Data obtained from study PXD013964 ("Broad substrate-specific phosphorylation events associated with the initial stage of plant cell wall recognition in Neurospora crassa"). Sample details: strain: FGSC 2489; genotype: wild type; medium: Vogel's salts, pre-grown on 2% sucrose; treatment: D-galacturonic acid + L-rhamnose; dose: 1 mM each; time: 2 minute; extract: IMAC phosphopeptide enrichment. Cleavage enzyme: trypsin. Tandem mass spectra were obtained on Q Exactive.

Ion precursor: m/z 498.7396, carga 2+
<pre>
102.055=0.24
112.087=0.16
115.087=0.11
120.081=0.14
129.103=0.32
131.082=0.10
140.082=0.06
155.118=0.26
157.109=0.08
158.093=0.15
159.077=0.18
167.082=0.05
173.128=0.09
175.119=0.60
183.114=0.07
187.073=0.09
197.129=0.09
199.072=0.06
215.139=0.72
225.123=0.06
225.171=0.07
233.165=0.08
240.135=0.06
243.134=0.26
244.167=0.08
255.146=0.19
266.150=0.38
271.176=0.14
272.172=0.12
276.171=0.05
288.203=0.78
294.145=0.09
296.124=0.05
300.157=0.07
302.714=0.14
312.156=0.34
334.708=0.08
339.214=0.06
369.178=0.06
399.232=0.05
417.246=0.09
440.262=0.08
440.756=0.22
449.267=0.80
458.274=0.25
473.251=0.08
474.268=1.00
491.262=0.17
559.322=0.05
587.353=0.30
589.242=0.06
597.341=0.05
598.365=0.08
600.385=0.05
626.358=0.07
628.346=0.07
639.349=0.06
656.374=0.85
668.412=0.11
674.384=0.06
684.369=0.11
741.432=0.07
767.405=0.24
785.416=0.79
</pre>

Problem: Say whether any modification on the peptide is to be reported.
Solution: Yes, record phosphorylation on S3.

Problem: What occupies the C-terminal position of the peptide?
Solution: R, that is, arginine.

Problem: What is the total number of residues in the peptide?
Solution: Its length is 8 residues.

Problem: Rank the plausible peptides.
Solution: LES[+79.9663]IGELR
Certainty: 0.99

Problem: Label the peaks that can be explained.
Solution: [(102.055, "imm(E)"), (112.087, "imm(R-NH3)"), (157.109, "y1-H2O"), (158.093, "y1-NH3"), (159.077, "int. GE-CO"), (175.119, "y1"), (187.073, "int. GE"), (215.139, "a2"), (225.123, "b2-H2O"), (243.134, "b2"), (271.176, "y2-NH3"), (288.203, "y2"), (300.157, "int. IGE"), (312.156, "b3-H3PO4"), (399.232, "y3-H2O"), (417.246, "y3"), (474.268, "y4"), (587.353, "y5"), (656.374, "y6-H3PO4"), (785.416, "y7-H3PO4")]

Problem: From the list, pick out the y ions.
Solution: y1, y2, y3, y4 and y5.

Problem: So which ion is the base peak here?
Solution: At m/z 474.268 the ion is y4, which denotes the last 4 residues (GELR), charge 1+.

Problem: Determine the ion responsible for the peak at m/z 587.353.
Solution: The peak at m/z 587.353 belongs to y5, i.e. the last 5 residues (IGELR), charge 1+.

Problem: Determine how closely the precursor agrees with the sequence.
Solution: From the calculated m/z, 498.7417, an error of -4.2 ppm follows.